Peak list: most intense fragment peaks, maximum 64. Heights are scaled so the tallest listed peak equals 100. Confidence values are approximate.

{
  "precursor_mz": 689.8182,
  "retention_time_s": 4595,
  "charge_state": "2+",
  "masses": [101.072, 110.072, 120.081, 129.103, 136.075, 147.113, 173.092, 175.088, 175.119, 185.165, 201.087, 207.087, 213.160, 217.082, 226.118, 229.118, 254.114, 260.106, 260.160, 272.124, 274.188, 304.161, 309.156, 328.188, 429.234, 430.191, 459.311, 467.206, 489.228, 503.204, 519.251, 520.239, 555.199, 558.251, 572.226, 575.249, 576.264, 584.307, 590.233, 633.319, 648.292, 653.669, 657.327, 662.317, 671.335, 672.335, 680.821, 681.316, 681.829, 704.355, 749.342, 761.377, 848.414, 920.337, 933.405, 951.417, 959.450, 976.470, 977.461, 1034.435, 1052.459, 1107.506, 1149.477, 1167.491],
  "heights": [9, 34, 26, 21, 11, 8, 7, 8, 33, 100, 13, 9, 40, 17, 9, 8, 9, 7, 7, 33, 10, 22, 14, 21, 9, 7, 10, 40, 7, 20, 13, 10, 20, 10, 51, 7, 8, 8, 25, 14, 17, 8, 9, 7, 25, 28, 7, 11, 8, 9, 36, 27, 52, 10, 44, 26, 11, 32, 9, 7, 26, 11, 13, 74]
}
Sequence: EAAMQSGAITDER (prob. 99%)
Calculated mass: 1377.6194 Da; Mass error: +1.7 ppm; Intensity explained: 27%; Backbone bonds with an ion: 10 of 12; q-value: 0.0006; Precursor neutral mass: 1377.622 Da; Order not shown by the fragments: E1-A2, T10-D11
Marked peaks: immonium Q (101.072), a2 (173.092), y1 (175.119), b2 (201.087), b3-H2O (254.114), b3 (272.124), y2 (304.161), y4-NH3 (503.204), y4 (520.239), y5 (633.319), precursor-H2O++ (680.821), precursor-H2O++ 13C (681.316), y6 (704.355), y7 (761.377), y8 (848.414), y9-NH3 (959.450), y9 (976.470), y10 (1107.506)

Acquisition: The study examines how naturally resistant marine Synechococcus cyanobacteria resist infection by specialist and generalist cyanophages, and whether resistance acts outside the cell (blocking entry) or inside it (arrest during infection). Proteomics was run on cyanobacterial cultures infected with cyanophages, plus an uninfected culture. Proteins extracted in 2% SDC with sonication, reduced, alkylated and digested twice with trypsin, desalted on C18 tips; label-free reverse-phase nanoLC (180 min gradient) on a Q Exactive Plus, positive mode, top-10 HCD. Proteins were proteolysed with trypsin. Fragmentation was done with HCD.